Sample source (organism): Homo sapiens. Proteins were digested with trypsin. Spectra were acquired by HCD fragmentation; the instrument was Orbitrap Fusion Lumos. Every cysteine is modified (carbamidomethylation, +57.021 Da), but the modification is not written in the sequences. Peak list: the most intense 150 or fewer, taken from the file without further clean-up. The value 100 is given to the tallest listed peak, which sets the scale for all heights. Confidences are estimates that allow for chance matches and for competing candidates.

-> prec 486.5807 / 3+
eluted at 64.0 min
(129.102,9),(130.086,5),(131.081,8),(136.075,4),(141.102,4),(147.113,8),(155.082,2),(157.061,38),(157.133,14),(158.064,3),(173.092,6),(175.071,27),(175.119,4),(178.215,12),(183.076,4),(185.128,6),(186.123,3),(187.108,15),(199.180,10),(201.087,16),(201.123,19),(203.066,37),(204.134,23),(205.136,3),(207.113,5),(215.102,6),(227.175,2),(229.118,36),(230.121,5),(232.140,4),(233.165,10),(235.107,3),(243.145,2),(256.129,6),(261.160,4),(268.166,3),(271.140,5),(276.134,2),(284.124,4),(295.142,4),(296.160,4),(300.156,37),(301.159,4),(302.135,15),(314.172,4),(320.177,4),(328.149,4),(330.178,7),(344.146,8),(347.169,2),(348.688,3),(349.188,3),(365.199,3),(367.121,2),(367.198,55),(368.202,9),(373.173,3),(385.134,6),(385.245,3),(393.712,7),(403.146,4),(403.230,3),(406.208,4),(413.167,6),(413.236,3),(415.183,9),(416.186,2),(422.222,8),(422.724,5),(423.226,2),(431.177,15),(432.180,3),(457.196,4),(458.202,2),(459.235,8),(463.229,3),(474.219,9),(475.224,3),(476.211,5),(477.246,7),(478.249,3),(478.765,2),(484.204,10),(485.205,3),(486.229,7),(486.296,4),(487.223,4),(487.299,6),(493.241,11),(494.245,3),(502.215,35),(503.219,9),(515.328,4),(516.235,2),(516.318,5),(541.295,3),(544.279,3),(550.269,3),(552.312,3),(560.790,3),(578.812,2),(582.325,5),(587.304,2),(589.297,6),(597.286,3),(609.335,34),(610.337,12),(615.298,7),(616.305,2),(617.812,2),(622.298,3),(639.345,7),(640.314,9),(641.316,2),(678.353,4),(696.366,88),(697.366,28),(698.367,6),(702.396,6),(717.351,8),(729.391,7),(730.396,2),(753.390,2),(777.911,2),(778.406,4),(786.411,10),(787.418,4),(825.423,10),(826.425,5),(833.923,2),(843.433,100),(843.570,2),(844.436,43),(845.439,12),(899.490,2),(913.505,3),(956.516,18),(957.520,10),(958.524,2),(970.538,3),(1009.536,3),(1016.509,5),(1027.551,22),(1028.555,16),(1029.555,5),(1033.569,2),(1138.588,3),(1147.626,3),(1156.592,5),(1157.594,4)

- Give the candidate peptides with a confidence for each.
  #1 SDVEAIFSK(gg)YGK | very high

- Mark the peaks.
  129.102 y1-H2O, 130.086 y1-NH3, 136.075 imm. Y, 147.113 y1, 157.133 internal AI-CO, 173.092 internal EA-CO, 175.071 a2, 183.076 internal EA-H2O, 185.128 internal AI, 186.123 y2-H2O, 187.108 y2-NH3, 201.087 internal EA, 201.123 internal VE-CO, 203.066 b2, 204.134 y2, 205.136 y2 M+1, 207.113 internal FS-CO, 215.102 internal DV, 229.118 internal VE, 230.121 internal VE M+1, 233.165 internal IF-CO, 235.107 internal FS, 261.160 internal IF, 284.124 b3-H2O, 296.160 internal EAI-H2O, 300.156 internal VEA, 301.159 internal VEA M+1, 302.135 b3, 314.172 internal EAI, 330.178 internal SK(gg), 344.146 internal DVE, 348.688 y5++, 349.188 y3-H2O, 367.198 y3, 368.202 y3 M+1, 406.208 internal K(gg)Y, 413.167 b4-H2O, 415.183 internal DVEA, 416.186 internal DVEA M+1, 422.222 y6++, 422.724 y6++ M+1, 423.226 y6++ M+2, 431.177 b4, 432.180 b4 M+1, 459.235 internal FSK(gg)-H2O, 463.229 internal K(gg)YG, 474.219 a5, 475.224 a5 M+1, 477.246 internal FSK(gg), 478.249 internal FSK(gg) M+1, 478.765 y7++, 484.204 b5-H2O, 485.205 b5-H2O M+1, 493.241 internal SK(gg)Y, 494.245 internal SK(gg)Y M+1, 502.215 b5, 503.219 b5 M+1, 587.304 a6, 597.286 b6-H2O, 609.335 y4, 610.337 y4 M+1, 615.298 b6, 616.305 b6 M+1, 678.353 y5-H2O, 696.366 y5, 697.366 y5 M+1, 698.367 y5 M+2, 825.423 y6-H2O, 826.425 y6-H2O M+1, 843.433 y6, 844.436 y6 M+1, 845.439 y6 M+2, 956.516 y7, 957.520 y7 M+1, 958.524 y7 M+2, 1027.551 y8, 1028.555 y8 M+1, 1029.555 y8 M+2, 1138.588 y9-H2O, 1156.592 y9, 1157.594 y9 M+1

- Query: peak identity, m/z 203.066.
  The annotation at m/z 203.066 is b2, which stands for the first 2 residues (SD), charge 1+.

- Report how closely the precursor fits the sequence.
  That is an error of +0.3 ppm, since the calculated m/z is 486.5805.